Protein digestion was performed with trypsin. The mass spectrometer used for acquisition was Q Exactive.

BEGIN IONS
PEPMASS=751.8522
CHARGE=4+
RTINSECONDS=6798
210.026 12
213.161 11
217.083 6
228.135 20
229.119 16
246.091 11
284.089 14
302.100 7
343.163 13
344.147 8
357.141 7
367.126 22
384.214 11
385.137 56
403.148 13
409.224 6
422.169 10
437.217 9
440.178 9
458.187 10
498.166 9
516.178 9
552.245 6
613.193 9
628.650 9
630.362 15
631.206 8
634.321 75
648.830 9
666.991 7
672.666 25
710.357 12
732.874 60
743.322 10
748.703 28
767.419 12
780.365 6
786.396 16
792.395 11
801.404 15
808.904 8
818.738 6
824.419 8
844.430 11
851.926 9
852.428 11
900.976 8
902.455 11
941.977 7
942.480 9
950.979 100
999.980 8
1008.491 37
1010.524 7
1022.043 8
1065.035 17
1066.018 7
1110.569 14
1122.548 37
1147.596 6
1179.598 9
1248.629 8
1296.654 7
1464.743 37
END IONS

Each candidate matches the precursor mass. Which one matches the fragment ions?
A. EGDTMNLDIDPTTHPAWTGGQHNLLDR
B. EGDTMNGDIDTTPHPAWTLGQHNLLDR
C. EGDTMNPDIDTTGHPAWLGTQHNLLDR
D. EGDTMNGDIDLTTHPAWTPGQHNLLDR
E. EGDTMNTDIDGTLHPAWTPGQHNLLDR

A
Matched b and y fragment ions: 22 for A, 7 for B, 7 for C, 7 for D and 7 for E.

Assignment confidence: 0.99
Assigned peaks:
m/z 630.362: y_5
m/z 767.419: y_6
m/z 384.214: y_6++
m/z 1110.569: y_10
m/z 1296.654: y_11
m/z 648.830: y_11++
m/z 1464.743: y_13
m/z 732.874: y_13++
m/z 801.404: y_14++
m/z 851.926: y_15++
m/z 902.455: y_16++
m/z 950.979: y_17++
m/z 634.321: y_17+++
m/z 1008.491: y_18++
m/z 672.666: y_18+++
m/z 1065.035: y_19++
m/z 710.357: y_19+++
m/z 1122.548: y_20++
m/z 748.703: y_20+++
m/z 786.396: y_21+++
m/z 302.100: b_3
m/z 403.148: b_4
m/z 792.395: y_14-H2O++
m/z 941.977: y_17-H2O++
m/z 999.980: y_18-NH3++
m/z 284.089: b_3-H2O
m/z 385.137: b_4-H2O
m/z 516.178: b_5-H2O
m/z 631.206: b_6-NH3
m/z 217.083: internal DT
m/z 228.135: internal NL
m/z 229.119: internal LD
m/z 246.091: internal MN
m/z 343.163: internal NLD
m/z 344.147: internal DID
m/z 437.217: internal PTTH
m/z 852.428: y_15++ M+1
m/z 942.480: y_17-H2O++ M+1